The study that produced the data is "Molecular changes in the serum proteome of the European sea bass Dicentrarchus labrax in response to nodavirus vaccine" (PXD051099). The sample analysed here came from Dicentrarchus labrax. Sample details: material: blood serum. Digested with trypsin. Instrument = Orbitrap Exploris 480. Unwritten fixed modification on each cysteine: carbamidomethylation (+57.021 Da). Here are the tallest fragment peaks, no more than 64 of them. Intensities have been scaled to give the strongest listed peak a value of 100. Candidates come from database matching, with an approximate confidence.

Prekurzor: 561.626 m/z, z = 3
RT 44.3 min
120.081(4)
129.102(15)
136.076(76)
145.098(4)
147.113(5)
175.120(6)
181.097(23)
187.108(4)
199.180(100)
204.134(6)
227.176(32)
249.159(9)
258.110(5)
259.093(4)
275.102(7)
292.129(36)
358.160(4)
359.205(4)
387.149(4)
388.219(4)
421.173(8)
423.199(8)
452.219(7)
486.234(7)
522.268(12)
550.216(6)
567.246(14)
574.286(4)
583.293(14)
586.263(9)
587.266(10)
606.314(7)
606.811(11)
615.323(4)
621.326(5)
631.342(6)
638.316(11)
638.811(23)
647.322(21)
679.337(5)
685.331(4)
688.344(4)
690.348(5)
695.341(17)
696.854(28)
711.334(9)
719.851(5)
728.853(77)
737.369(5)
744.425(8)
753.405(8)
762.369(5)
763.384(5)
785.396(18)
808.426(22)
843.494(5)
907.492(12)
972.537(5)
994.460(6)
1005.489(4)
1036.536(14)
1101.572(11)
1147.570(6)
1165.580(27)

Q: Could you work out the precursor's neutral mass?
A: 1681.856 Da, i.e. (m/z − 1.00728) × 3.

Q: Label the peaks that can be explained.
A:
* 147.113 = y1 +K
* 204.134 = y2 +G
* 452.219 = y4 +M(ox)T
* 567.246 = y5 +D
* 695.341 = y6 +K
* 808.426 = y7 +L
* 907.492 = y8 +V
* 1036.536 = y9 +E
* 1165.580 = y10 +E
* 583.293 = y10^2
* 647.322 = y11^2 +Q
* 728.853 = y12^2 +Y
* 785.396 = y13^2 +L
* 227.176 = b2 +LL
* 129.102 = y1-H2O
* 187.108 = y2-NH3
* 388.219 = y4-CH4SO
* 550.216 = y5-NH3
* 631.342 = y6-CH4SO
* 744.425 = y7-CH4SO
* 843.494 = y8-CH4SO
* 972.537 = y9-CH4SO
* 1101.572 = y10-CH4SO
* 1147.570 = y10-H2O
* 574.286 = y10-H2O^2
* 615.323 = y11-CH4SO^2
* 638.316 = y11-H2O^2
* 638.811 = y11-NH3^2
* 696.854 = y12-CH4SO^2
* 719.851 = y12-H2O^2
* 199.180 = a2
* 258.110 = internal-QE
* 259.093 = internal-EE
* 292.129 = internal-YQ
* 358.160 = internal-EEV
* 387.149 = internal-QEE
* 421.173 = internal-YQE
* 136.076 = imm(Y)

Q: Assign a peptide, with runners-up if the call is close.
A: LLYQEEVLKDM(ox)TGK - 99%